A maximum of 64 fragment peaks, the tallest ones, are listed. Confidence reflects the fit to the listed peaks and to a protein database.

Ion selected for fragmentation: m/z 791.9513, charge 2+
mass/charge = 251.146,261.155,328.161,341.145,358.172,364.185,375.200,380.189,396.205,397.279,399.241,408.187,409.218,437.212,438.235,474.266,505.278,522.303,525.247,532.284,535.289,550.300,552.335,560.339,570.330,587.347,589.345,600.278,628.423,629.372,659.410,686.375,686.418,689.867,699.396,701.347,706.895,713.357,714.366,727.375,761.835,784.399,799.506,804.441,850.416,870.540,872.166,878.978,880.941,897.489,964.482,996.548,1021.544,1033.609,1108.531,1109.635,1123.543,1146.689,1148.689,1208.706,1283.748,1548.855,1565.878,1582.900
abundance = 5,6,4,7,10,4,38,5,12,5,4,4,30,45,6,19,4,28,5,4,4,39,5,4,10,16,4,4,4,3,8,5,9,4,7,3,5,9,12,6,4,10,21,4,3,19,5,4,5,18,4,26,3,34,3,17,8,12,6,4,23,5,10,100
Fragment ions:
375.200 y3 +AER
474.266 y4 +V
587.347 y5 +L
570.330 b6
996.548 b10
1109.635 b11 +L
1208.706 b12 +V
358.172 y3-NH3
552.335 b6-H2O
1582.900 prec
Plausible peptides:
1. AAARLSLTDPLVAER, high
Modified residues: none
Molecular formula: C68H119N21O22
Intensity explained: 32%
Backbone bonds with an ion: 4 of 14
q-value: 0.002
From protein: Platelet glycoprotein Ib beta chain (GP1BB, P13224)
Protein positions: 186-200
Order not shown by the fragments: A1-S6, L7-P10, A13-R15

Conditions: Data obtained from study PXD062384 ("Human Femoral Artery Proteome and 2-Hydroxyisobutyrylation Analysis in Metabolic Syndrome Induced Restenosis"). Sample: Homo sapiens. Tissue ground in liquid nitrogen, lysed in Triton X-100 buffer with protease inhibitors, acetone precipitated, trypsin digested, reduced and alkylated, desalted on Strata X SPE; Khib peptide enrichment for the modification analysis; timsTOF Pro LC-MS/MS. Peptides were generated by digestion with trypsin. Acquisition was done on timsTOF Pro. Processing: isotope clusters collapsed and converted to charge 1; other peaks left as measured.